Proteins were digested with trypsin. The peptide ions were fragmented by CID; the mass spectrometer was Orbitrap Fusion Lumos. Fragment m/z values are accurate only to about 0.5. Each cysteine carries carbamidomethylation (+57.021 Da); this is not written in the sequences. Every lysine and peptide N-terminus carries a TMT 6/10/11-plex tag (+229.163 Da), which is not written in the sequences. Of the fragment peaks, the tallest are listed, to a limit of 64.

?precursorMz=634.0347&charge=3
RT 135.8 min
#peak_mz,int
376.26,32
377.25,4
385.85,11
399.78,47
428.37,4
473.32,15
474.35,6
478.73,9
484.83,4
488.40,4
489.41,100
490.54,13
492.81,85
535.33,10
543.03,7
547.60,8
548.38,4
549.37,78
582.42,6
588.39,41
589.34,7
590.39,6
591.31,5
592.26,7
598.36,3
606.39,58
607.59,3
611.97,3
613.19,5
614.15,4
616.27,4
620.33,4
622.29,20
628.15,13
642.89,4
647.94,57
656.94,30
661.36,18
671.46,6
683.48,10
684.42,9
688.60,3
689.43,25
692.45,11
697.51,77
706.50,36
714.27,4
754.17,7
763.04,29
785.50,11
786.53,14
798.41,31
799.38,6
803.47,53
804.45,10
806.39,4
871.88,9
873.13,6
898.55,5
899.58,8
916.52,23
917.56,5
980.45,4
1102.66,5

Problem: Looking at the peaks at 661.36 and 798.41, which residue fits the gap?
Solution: The peaks are 137.05 apart, matching histidine (H) with residue mass 137.06.

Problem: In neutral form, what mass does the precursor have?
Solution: The neutral mass is 1899.082 Da, from (m/z − 1.00728) × 3.

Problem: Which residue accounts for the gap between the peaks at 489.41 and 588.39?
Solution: The match is valine (V): gap 98.98, residue mass 99.07.

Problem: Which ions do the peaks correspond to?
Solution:
489.41	y2
492.81	b6(2+)
549.37	b7(2+)
697.51	b10-18(2+) or y10-18(2+)
606.39	b8(2+)
647.94	b9-18(2+)
803.47	y5
399.78	b5(2+)
588.39	y3
706.50	b10(2+) or y10(2+)
376.26	y1
798.41	b5
656.94	b9(2+)
763.04	b11(2+)
689.43	y4
916.52	y6
661.36	b4
786.53	y5-17
490.54	y2 isotope
628.15	prec-18(3+)
785.50	y5-18
804.45	y5 isotope
899.58	y6-17
589.34	y3 isotope
799.38	b5 isotope
671.46	y4-18
917.56	y6 isotope
898.55	y6-18
1102.66	y7
620.33	y8(2+)
377.25	y1 isotope

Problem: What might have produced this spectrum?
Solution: CVTAHWLNTVLK
Chance of being right: 99%

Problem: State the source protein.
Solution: PAX-interacting protein 1 (PAXIP1, Q6ZW49), residues 671 to 682.

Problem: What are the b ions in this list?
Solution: b4, b5, b6, b7, b8, b9 and b11.